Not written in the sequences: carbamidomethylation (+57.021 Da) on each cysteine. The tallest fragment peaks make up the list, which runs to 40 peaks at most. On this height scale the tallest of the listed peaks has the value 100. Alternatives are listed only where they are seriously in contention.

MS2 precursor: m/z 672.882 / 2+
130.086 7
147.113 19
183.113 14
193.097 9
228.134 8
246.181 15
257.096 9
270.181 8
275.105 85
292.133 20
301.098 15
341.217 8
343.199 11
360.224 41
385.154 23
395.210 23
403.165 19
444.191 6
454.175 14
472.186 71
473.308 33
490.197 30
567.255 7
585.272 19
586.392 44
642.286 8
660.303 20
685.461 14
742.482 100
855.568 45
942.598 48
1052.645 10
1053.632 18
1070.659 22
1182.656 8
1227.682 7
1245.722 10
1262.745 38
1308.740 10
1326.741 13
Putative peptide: [+27.9949]-VM[+15.9949]QSLGVLLNVK [90%]
Molecular formula: C59H105N15O18S
Calculated monoisotopic mass: 1343.7483 Da
Matched intensity: 79%
Bond coverage: 10 of 11
Measured neutral mass: 1343.749 Da
Order taken from the database: V1-M2
Fragment matches:
| m/z | ion |
|---|---|
| 742.482 | y7 |
| 275.105 | b2 |
| 472.186 | b4-H2O |
| 942.598 | y9 |
| 855.568 | y8 |
| 586.392 | y5 |
| 360.224 | y3 |
| 473.308 | y4 |
| 490.197 | b4 |
| 385.154 | b3-H2O |
| 1070.659 | y10 |
| 660.303 | b6 |
| 585.272 | b5-H2O |
| 403.165 | b3 |
| 147.113 | y1 |
| 1053.632 | y10-NH3 |
| 246.181 | y2 |
| 685.461 | y6 |
| 343.199 | y3-NH3 |
| 1052.645 | y10-H2O |
| 257.096 | b2-H2O |
| 270.181 | int LGV |
| 642.286 | b6-H2O |
| 228.134 | int LN |
| 341.217 | int LLN |
| 130.086 | y1-NH3 |

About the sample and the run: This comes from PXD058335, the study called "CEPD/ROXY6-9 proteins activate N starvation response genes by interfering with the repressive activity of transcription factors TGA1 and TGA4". This sample is of Arabidopsis thaliana origin. Sample conditions: strain: Col-0; material: root; treatment: biotin 150 µM, 1 h; extract: streptavidin pull-down of biotinylated proteins. Enzymatic digestion was performed using trypsin. The instrument was Q Exactive HF. The peak lists were processed by MaxQuant, which moves fragments of known charge to their 1+ m/z.